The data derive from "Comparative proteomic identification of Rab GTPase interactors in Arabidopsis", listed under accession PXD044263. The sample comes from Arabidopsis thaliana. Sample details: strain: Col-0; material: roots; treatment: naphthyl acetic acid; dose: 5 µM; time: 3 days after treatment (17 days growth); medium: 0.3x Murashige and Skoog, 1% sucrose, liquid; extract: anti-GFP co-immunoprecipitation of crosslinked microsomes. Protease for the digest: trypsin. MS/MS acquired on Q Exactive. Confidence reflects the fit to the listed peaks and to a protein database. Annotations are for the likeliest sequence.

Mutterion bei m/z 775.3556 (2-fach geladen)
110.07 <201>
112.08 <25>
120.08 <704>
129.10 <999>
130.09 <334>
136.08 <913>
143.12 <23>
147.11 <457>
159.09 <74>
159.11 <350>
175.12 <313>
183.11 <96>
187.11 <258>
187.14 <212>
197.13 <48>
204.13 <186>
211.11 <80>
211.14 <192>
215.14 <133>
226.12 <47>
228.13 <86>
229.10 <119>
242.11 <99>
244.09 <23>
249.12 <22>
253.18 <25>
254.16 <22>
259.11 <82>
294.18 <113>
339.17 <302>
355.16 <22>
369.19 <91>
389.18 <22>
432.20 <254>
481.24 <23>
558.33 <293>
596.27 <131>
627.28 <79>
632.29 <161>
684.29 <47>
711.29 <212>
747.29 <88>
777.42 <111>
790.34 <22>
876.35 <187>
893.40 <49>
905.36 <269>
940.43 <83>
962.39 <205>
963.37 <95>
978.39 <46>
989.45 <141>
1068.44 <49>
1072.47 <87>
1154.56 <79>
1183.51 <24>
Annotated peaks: a2 159.11, y1 175.12, b2 187.11, y3 432.20, y7 876.35, y5 632.29, b9 989.45, y6 747.29, y9-CH4SO 1072.47
Best candidate: SVVQM[+15.9949]IEDAEPC[+57.0215]R
Confidence: 99%
PTMs: oxidation on M5 and carbamidomethylation on C12 | Theoretical neutral mass: 1548.6912 Da | Precursor mass error: +3.5 ppm | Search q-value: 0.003 | Residues whose order the peaks leave open: S1-V2, V3-I6, P11-C12